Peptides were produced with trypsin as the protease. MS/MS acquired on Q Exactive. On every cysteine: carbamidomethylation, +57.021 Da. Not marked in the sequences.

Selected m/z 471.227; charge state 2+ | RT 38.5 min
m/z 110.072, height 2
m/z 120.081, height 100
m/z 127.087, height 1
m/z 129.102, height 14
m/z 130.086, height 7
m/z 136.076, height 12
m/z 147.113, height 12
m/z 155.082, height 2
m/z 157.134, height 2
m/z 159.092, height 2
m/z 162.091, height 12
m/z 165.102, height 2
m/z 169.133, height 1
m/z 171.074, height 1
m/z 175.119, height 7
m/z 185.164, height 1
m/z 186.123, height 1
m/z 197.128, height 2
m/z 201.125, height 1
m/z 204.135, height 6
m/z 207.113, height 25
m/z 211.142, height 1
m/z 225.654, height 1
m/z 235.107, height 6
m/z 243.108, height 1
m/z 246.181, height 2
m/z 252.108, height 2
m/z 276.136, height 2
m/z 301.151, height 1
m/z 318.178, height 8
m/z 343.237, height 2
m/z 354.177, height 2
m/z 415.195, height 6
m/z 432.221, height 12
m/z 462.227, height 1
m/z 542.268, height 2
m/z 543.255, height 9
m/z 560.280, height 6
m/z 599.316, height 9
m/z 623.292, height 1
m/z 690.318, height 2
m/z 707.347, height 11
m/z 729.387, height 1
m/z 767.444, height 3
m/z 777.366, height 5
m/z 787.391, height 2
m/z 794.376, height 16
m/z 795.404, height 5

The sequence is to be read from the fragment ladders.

With a charge of 2+, the precursor at m/z 471.227 amounts to 940.439 Da as a neutral molecule.

y ladder as read from the C-terminus, with water plus a proton (19.018) as the base:
y1 147.113: +128.095 = K
y2 204.135: +57.022 = G
y3 318.178: +114.043 = N
y4 432.221: +114.043 = N
y5 560.280: +128.059 = Q
y6 707.347: +147.067 = F
y7 794.376: +87.029 = S
Intact peptide (MH+) less the final y ion: 147.07 = F

The peptide comes out as FSFQNNGK, calculated mass 940.440 Da.

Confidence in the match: high
Labelled peaks: y1 at 147.113 | y2 at 204.135 | y3 at 318.178 | y4 at 432.221 | y5 at 560.280 | y6 at 707.347 | y6^2 at 354.177 | y7 at 794.376 | b2 at 235.107 | y1-H2O at 129.102 | y1-NH3 at 130.086 | y2-H2O at 186.123 | y3-NH3 at 301.151 | y4-NH3 at 415.195 | y5-NH3 at 543.255 | y6-NH3 at 690.318 | a2 at 207.113 | p-H2O^2 at 462.227 | int. QN at 243.108 | int. FQ at 276.136 | Imm-F at 120.081